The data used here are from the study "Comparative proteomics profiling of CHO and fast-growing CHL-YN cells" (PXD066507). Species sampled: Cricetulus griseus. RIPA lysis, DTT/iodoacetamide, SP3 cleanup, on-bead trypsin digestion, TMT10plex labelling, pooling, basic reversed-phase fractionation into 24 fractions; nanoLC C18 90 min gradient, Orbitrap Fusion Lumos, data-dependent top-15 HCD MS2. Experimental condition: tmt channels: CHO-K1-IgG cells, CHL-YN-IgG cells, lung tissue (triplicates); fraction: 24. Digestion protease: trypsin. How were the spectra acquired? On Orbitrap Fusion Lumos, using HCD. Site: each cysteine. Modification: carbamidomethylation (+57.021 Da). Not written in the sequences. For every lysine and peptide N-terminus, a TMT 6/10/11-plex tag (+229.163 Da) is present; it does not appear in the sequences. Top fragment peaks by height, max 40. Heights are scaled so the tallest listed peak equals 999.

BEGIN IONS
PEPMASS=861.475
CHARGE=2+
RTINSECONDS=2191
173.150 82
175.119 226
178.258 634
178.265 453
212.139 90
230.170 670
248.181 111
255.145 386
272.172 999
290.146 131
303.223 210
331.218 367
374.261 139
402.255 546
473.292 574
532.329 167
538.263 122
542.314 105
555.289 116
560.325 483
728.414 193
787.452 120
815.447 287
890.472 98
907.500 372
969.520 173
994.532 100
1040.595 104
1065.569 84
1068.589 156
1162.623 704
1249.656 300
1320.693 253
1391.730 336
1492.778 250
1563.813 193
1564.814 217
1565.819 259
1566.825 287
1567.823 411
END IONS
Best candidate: TAASPASPGVVGPEPR
ID confidence: 0.99
Modifications: only the fixed ones | Bond coverage: 12 of 15 | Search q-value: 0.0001
Assigned peaks: 175.119 -> y1 | 230.170 -> cleaved tag | 255.145 -> y2-17 | 272.172 -> y2 | 303.223 -> a1 | 331.218 -> b1 | 374.261 -> a2 | 402.255 -> b2 | 473.292 -> b3 | 532.329 -> a4 | 538.263 -> y5-17 | 542.314 -> b4-18 | 555.289 -> y5 | 560.325 -> b4 | 728.414 -> b6 | 787.452 -> a7 | 815.447 -> b7 | 890.472 -> y9-17 | 907.500 -> y9 | 969.520 -> b9 | 994.532 -> y10 | 1040.595 -> a10 | 1065.569 -> y11 | 1068.589 -> b10 | 1162.623 -> y12 | 1249.656 -> y13 | 1320.693 -> y14 | 1391.730 -> y15